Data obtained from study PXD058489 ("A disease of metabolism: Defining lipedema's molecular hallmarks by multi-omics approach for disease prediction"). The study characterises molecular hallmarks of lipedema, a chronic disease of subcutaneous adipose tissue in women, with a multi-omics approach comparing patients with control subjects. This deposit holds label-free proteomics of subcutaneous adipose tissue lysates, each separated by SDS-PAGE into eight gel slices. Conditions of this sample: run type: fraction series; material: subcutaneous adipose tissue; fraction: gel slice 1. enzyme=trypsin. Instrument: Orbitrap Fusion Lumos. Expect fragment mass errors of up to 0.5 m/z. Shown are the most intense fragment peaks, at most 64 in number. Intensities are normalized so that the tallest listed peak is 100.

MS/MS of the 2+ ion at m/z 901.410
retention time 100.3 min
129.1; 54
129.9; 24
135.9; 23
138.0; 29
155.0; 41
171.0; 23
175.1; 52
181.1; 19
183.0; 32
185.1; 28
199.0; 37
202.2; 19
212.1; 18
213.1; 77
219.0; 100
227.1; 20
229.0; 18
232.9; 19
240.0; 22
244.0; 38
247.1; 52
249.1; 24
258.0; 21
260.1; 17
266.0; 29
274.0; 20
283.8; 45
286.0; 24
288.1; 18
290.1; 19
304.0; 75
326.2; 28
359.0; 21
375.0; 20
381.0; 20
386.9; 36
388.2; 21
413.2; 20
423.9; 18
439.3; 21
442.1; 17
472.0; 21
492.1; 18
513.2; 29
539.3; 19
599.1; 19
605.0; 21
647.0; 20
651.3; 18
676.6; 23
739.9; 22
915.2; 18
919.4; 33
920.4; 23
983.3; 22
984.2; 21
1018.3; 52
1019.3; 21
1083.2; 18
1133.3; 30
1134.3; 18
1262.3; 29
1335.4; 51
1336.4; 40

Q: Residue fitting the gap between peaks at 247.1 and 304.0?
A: A residue mass of 57.0, that of glycine (G), matches the observed gap of 56.9.

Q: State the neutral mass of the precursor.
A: Neutral mass: 1800.805 Da; formula: (m/z − 1.00728) × 2.

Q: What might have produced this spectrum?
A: M(ox)VGVSDDVNEYAM(ox)ALR
Match probability: 0.99

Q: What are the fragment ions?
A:
| m/z | ion |
|---|---|
| 175.1 | y1 +R |
| 288.1 | y2 +L |
| 359.0 | y3 +A |
| 983.3 | y8 |
| 247.1 | b2 +M(ox)V |
| 304.0 | b3 +G |
| 605.0 | b6 +VSD |
| 229.0 | b2-H2O |
| 286.0 | b3-H2O |
| 472.0 | b5-H2O |
| 915.2 | b9-H2O |
| 219.0 | a2 |
| 135.9 | immonium Y |

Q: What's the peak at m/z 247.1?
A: The identity of the m/z 247.1 peak is b2: the first 2 residues (MV), charge 1+.